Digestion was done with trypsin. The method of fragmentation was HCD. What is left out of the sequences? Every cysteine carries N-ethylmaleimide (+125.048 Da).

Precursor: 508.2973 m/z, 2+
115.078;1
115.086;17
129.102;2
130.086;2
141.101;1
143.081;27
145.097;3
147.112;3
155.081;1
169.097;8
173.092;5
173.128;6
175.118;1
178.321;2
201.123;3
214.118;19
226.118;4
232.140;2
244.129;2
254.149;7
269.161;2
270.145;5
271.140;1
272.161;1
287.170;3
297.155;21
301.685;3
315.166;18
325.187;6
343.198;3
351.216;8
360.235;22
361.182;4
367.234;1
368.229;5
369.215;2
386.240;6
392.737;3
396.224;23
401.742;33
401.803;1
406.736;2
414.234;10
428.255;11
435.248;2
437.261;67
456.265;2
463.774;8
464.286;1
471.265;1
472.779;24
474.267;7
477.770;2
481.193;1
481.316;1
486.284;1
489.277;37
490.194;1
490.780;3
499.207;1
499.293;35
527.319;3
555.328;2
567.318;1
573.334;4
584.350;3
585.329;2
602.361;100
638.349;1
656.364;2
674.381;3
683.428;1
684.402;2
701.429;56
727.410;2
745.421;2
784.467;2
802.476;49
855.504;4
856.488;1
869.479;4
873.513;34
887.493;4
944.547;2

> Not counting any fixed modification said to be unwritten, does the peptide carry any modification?
No, none.

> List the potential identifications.
AAATVLEGRK
Posterior probability: 0.99

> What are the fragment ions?
147.11: y1 | 360.24: y3 | 489.28: y4 | 602.36: y5 | 301.69: y5^2 | 701.43: y6 | 351.22: y6^2 | 802.48: y7 | 401.74: y7^2 | 873.51: y8 | 437.26: y8^2 | 944.55: y9 | 472.78: y9^2 | 143.08: b2 | 214.12: b3 | 315.17: b4 | 414.23: b5 | 527.32: b6 | 656.36: b7 | 869.48: b9 | 435.25: b9^2 | 129.10: y1-H2O | 130.09: y1-NH3 | 471.27: y4-H2O | 584.35: y5-H2O | 585.33: y5-NH3 | 684.40: y6-NH3 | 784.47: y7-H2O | 392.74: y7-H2O^2 | 855.50: y8-H2O | 856.49: y8-NH3 | 428.26: y8-H2O^2 | 463.77: y9-H2O^2 | 297.16: b4-H2O | 396.22: b5-H2O | 638.35: b7-H2O | 115.09: a2 | 287.17: a4 | 386.24: a5 | 499.29: precursor-H2O^2 | 145.10: internal-AT-CO | 155.08: internal-AT-H2O | 173.09: internal-AT | 173.13: internal-TV-CO | 201.12: internal-TV | 226.12: internal-AAT-H2O | 244.13: internal-AAT | 254.15: internal-ATV-H2O | 272.16: internal-ATV | 343.20: internal-AATV

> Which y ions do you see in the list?
y1, y3, y4, y5, y6, y7, y8 and y9.

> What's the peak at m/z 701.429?
The ion y6 accounts for m/z 701.429: the last 6 residues (VLEGRK), charge 1+.

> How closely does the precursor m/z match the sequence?
We calculate m/z 508.2984, so the error is -2.1 ppm.